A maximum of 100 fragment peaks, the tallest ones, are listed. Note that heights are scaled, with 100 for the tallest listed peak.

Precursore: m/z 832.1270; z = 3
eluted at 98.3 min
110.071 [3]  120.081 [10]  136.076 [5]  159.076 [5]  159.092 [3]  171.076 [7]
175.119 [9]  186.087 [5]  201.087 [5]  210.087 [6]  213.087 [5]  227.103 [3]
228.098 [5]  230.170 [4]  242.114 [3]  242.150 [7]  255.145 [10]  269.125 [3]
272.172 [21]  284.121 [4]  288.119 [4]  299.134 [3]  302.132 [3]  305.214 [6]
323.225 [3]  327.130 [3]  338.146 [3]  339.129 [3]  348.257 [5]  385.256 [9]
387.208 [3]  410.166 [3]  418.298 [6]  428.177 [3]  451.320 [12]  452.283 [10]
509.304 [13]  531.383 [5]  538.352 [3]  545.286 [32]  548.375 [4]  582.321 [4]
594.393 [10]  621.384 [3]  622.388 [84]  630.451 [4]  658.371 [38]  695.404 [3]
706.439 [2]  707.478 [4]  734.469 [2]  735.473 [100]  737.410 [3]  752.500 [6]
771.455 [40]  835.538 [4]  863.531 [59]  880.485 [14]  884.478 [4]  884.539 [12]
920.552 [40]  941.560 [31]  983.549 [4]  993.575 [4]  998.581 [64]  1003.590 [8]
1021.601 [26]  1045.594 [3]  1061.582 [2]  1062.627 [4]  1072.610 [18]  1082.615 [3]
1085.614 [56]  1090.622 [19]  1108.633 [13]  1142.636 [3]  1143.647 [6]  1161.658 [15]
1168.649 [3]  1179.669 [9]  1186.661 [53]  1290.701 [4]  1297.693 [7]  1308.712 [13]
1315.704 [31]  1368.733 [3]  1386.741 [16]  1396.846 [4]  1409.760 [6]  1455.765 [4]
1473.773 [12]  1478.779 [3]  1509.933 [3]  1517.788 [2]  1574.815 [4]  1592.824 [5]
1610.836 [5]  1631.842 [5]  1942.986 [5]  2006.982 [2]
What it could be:
- [+304.2071]-FGLLQGTSAETSGGLLIC[+57.0215]LPR (0.99)
Molecular formula: C104[13C]7H185N27[15N]2O33S
Calculated monoisotopic mass: 2493.3586 Da
Precursor mass error: +0.2 ppm
Bonds covered: 20 of 20
Organism: Rattus norvegicus
Peak assignments: y1 at 175.12, y2 at 272.17, y3 at 385.26, y4 at 545.29, y5 at 658.37, y6 at 771.46, y7 at 884.54, y8 at 941.56, y9 at 998.58, y10 at 1085.61, y11 at 1186.66, y12 at 1315.70, y13 at 1386.74, y14 at 1473.77, y15 at 1574.82, y16 at 1631.84, b1 at 452.28, b2 at 509.30, b3 at 622.39, b4 at 735.47, b5 at 863.53, b6 at 920.55, b7 at 1021.60, b8 at 1108.63, b9 at 1179.67, b10 at 1308.71, b11 at 1409.76, b14 at 1610.84, y2-17 at 255.15, y11-18 at 1168.65, y12-18 at 1297.69, y13-18 at 1368.73, y14-18 at 1455.77, b7-18 at 1003.59, b8-18 at 1090.62, b9-18 at 1161.66, b10-18 at 1290.70, b12-18 at 1478.78, b14-18 at 1592.82, a3 at 594.39, a4 at 707.48, a5 at 835.54, int. GT at 159.08, int. QG at 186.09, int. AE at 201.09, int. LQ at 242.15, int. AET-18 at 284.12, int. SAE at 288.12, int. AET at 302.13, int. LIC[+57.0215] at 387.21, imm F at 120.08, cleaved tag at 305.21

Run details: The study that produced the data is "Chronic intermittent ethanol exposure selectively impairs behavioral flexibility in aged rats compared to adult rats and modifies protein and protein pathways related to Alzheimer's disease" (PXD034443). Taxonomy: Rattus norvegicus. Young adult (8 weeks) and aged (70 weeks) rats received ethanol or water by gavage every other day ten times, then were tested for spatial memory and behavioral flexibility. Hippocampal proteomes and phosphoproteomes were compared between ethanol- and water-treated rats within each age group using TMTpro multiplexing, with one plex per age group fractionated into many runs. The sample: material: hippocampus; time: young adult (8 weeks old at start); tmt mix: ethanol gavage and water gavage rats; fraction: 18. Proteolytic enzyme: trypsin. Spectrometer: Q Exactive HF.